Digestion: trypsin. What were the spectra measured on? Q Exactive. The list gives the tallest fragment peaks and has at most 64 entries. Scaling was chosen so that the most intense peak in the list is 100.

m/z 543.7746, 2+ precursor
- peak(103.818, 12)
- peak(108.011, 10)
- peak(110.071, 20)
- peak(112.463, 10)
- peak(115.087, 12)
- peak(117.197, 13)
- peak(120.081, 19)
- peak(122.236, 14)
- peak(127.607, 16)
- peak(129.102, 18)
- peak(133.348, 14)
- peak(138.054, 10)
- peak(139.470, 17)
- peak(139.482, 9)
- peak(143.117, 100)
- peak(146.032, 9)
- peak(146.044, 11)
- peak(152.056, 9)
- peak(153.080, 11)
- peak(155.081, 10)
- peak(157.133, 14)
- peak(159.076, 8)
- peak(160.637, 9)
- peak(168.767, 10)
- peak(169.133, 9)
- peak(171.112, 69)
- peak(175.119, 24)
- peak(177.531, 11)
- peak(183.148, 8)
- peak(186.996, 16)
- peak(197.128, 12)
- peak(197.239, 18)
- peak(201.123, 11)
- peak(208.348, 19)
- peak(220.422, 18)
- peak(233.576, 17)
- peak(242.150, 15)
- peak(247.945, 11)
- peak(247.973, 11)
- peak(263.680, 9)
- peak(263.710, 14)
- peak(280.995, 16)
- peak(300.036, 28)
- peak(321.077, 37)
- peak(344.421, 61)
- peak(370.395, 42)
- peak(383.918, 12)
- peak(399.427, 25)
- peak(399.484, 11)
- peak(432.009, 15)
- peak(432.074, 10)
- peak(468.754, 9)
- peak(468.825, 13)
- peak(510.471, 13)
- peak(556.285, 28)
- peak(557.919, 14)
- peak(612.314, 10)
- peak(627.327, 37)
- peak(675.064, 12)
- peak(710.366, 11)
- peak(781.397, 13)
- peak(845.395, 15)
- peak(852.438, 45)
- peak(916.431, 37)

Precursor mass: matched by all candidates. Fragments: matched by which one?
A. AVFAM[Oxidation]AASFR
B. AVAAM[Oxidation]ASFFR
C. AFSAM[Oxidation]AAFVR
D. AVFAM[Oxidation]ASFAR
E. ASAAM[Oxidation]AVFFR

Option B, AVAAM[Oxidation]ASFFR.

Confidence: very strong
Explained peaks: 175.12 [y1+] | 556.29 [y4+] | 627.33 [y5+] | 845.40 [y7+] | 916.43 [y8+] | 171.11 [b2+] | 242.15 [b3+] | 781.40 [y7-CH4SO+] | 852.44 [y8-CH4SO+] | 143.12 [a2+] | 120.08 [F immonium]